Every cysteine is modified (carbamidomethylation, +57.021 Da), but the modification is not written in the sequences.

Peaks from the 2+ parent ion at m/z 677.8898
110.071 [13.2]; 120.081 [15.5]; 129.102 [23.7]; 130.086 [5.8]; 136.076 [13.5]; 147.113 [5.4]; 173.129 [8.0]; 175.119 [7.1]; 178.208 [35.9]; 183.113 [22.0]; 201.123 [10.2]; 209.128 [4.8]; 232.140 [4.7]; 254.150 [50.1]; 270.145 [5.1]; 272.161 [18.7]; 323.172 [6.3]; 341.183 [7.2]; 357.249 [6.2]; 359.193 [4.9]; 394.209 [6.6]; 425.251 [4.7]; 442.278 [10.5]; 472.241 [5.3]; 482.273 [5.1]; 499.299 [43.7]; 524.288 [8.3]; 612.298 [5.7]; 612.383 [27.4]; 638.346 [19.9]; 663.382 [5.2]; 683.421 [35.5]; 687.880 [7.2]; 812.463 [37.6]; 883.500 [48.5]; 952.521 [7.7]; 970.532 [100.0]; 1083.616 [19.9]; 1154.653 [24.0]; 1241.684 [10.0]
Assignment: no confident match
Precursor neutral mass: 1353.765 Da

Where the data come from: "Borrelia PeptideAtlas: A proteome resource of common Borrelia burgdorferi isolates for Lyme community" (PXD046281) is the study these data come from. The sample under study is from Borreliella burgdorferi. Recorded for this sample: run type: fraction series; strain: B31-5A4; extract: total proteome, high pH reversed-phase fractionation; fraction: fraction 7.